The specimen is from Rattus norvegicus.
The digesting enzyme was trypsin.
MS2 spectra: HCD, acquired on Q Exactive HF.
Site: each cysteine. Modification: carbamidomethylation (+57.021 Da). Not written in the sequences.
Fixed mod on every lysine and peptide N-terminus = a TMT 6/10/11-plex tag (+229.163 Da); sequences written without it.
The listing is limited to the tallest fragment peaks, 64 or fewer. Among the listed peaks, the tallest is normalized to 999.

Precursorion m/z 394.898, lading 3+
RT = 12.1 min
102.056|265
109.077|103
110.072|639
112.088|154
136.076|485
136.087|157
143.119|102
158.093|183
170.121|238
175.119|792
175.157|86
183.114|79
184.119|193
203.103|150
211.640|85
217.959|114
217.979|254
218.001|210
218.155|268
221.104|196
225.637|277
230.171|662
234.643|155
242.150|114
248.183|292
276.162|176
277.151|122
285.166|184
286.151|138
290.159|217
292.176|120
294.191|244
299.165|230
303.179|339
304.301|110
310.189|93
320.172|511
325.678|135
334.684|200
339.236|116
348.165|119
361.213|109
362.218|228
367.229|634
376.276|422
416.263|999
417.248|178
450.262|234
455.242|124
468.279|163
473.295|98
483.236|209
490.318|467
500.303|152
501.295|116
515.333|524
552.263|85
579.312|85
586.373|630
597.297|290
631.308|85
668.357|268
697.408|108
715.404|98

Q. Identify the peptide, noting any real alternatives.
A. HTEAVLQR, probability 99%

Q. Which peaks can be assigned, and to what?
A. y1 +R (175.119); y2 +Q (303.179); y3 +L (416.263); y4 +V (515.333); y5 +A (586.373); b1 +H (367.229); b1^2+ (184.119); b2 +T (468.279); b2^2+ (234.643); b3^2+ +E (299.165); b4 +A (668.357); b4^2+ (334.684); y1-NH3 (158.093); y2-H2O (285.166); y2-NH3 (286.151); y6-H2O (697.408); b2-H2O^2+ (225.637); b3-H2O (579.312); b3-H2O^2+ (290.159); b4-H2O^2+ (325.678); a1 (339.236); int(LQ) (242.150); Imm-E (102.056); Imm-H (110.072); Imm-R-NH3 (112.088); whole tag (230.171)

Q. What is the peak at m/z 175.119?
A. m/z 175.119 represents y1, namely the last residue (R), charge 1+.

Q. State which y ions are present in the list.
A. y1, y2, y3, y4 and y5.

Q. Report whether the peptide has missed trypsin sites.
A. No site was missed.

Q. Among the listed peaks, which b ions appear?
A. b1, b2, b3 and b4.